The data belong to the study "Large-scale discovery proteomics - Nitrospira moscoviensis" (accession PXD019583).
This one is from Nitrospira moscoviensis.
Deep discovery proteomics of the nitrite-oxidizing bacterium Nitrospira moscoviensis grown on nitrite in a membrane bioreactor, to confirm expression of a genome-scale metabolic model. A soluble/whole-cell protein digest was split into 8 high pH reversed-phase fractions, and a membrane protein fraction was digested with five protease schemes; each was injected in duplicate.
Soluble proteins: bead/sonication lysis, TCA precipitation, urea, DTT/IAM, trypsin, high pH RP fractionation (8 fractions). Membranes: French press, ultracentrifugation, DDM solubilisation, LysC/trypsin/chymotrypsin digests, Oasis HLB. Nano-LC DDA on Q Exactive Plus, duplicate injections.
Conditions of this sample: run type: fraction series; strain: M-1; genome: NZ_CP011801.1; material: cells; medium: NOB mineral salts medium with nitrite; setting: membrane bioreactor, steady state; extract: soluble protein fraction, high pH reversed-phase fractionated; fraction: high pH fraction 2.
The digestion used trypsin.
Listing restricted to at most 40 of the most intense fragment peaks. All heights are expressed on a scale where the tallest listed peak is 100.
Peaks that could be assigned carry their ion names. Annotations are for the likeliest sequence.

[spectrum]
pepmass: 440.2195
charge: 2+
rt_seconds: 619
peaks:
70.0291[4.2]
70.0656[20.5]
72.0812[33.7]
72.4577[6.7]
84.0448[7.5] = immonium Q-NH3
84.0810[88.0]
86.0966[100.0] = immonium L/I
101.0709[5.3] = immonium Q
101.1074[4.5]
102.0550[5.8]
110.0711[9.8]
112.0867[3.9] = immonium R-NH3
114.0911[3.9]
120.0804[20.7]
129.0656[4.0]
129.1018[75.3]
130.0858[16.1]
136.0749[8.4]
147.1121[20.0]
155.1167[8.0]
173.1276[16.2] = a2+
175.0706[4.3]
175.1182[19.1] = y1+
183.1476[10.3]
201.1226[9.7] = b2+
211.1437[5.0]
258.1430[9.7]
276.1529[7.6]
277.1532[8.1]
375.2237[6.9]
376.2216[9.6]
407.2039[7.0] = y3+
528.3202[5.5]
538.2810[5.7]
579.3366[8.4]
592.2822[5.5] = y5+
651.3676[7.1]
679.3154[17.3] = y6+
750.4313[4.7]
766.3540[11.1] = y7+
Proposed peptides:
- LSSGQMTR, probability 0.99
Elemental formula: C34H62N12O13S
Calculated monoisotopic mass: 878.4280 Da
Precursor error: -4.0 ppm
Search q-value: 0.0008
Measured neutral mass: 878.424 Da
Order not shown by the fragments: G4-Q5, M6-T7
Likely also present: KVIYVEK (2+, m/z 439.77): y1+ 147.1121, y2+ 276.1529, y3+ 375.2237, y4+ 538.2810, y5+ 651.3676, y6+ 750.4313